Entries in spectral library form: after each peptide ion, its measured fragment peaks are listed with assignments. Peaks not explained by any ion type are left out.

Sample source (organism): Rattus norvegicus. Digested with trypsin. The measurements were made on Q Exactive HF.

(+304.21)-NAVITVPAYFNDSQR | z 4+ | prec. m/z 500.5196
(120.081 | 74) = Imm-F; (136.076 | 44) = Imm-Y; (141.102 | 22) = internal PA-CO; (169.097 | 27) = internal PA; (175.119 | 15) = y1; (187.144 | 4) = internal IT-CO; (197.128 | 23) = internal VP; (215.139 | 7) = internal IT
(305.215 | 7) = intact tag; (332.161 | 11) = internal PAY; (390.210 | 27) = y3; (419.258 | 38) = b1; (462.300 | 15) = a2; (490.295 | 100) = b2; (505.237 | 17) = y4; (561.368 | 12) = a3
(589.363 | 89) = b3; (602.253 | 10) = y5-NH3; (619.280 | 39) = y5; (702.447 | 30) = b4; (749.321 | 8) = y6-NH3; (766.348 | 36) = y6; (785.485 | 68) = b5-H2O; (803.495 | 37) = b5
(884.553 | 17) = b6-H2O; (902.563 | 9) = b6; (912.385 | 5) = y7-NH3; (929.411 | 35) = y7; (1000.448 | 28) = y8; (1080.475 | 8) = y9-NH3; (1097.502 | 49) = y9
Probability: 99%

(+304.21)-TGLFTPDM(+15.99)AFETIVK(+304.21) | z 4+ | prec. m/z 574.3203
(120.081 | 75) = Imm-F; (213.087 | 10) = internal PD; (249.123 | 4) = internal FT; (305.214 | 8) = intact tag; (360.122 | 22) = internal PDM(+15.99); (406.262 | 5) = b1; (431.159 | 15) = internal PDM(+15.99)A; (451.320 | 79) = y1
(463.284 | 22) = b2; (548.375 | 22) = a3; (550.388 | 84) = y2; (558.358 | 11) = b3-H2O; (576.368 | 100) = b3; (578.228 | 8) = internal PDM(+15.99)AF; (663.473 | 10) = y3; (695.441 | 9) = a4
(707.270 | 8) = internal PDM(+15.99)AFE; (723.436 | 59) = b4; (764.520 | 11) = y4; (796.489 | 4) = a5; (806.473 | 7) = b5-H2O; (824.484 | 58) = b5; (893.563 | 7) = y5; (1018.553 | 15) = b7-H2O
(1036.564 | 5) = b7; (1040.630 | 4) = y6; (1165.588 | 22) = b8-H2O; (1183.598 | 4) = b8; (1190.636 | 4) = b9-CH4SO; (1236.625 | 18) = b9-H2O; (1254.636 | 5) = b9
Probability: 99%

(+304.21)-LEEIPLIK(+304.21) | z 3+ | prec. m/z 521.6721
(183.149 | 29) = internal IP-CO; (211.144 | 19) = internal IP; (305.214 | 4) = intact tag; (324.228 | 1) = internal IPL; (390.303 | 3) = a1; (418.298 | 11) = b1; (451.320 | 48) = y1; (519.346 | 2) = a2
(547.341 | 21) = b2; (564.404 | 56) = y2; (648.389 | 15) = a3; (676.383 | 100) = b3; (677.488 | 20) = y3; (761.473 | 10) = a4; (771.456 | 2) = b4-H2O; (774.541 | 28) = y4
(789.467 | 48) = b4; (886.520 | 2) = b5; (999.604 | 4) = b6
Probability: 99%

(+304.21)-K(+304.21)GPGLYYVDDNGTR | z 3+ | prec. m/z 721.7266
(136.076 | 5) = Imm-Y; (175.119 | 10) = y1; (305.214 | 9) = intact tag; (430.204 | 4) = y4-NH3; (447.231 | 45) = y4; (562.258 | 29) = y5; (677.285 | 6) = y6; (737.516 | 7) = b1
(776.352 | 7) = y7; (794.539 | 6) = b2; (939.417 | 14) = y8; (948.612 | 6) = b4; (1033.701 | 7) = a5; (1061.696 | 13) = b5; (1102.480 | 16) = y9; (1224.759 | 17) = b6
(1272.585 | 4) = y11; (1359.829 | 4) = a7; (1369.638 | 14) = y12; (1387.819 | 9) = b7; (1426.661 | 30) = y13; (1601.920 | 7) = b9; (1716.946 | 11) = b10; (2163.174 | 100) = precursor
Probability: 99%

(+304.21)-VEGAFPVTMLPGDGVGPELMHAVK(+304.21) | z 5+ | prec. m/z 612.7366
(110.071 | 27) = Imm-H; (120.081 | 98) = Imm-F; (155.081 | 12) = internal PG; (157.097 | 6) = internal GV; (169.133 | 22) = internal PV-CO; (197.128 | 13) = internal PV; (201.123 | 4) = internal VT; (205.100 | 6) = internal TM-CO
(209.103 | 6) = internal HA; (227.103 | 9) = internal PE; (233.095 | 5) = internal TM; (254.150 | 4) = internal VGP; (269.107 | 4) = internal MH; (270.109 | 18) = internal PGD; (280.166 | 32) = internal PVT-H2O; (284.124 | 13) = internal GPE
(298.176 | 30) = internal PVT; (305.214 | 9) = intact tag; (327.130 | 18) = internal PGDG; (340.144 | 4) = internal MHA; (340.187 | 10) = internal PEL; (376.288 | 8) = a1; (404.283 | 22) = b1; (429.215 | 10) = internal PVTM
(451.320 | 37) = y1; (533.326 | 16) = b2; (542.300 | 6) = internal PVTML; (550.389 | 36) = y2; (590.347 | 53) = b3; (608.285 | 5) = internal PELMH; (621.426 | 42) = y3; (633.392 | 40) = a4
(661.384 | 100) = b4; (679.320 | 5) = internal PELMHA; (758.485 | 40) = y4; (780.458 | 18) = a5; (808.453 | 91) = b5; (889.524 | 6) = y5; (905.504 | 4) = b6; (1002.609 | 5) = y6
Probability: 99%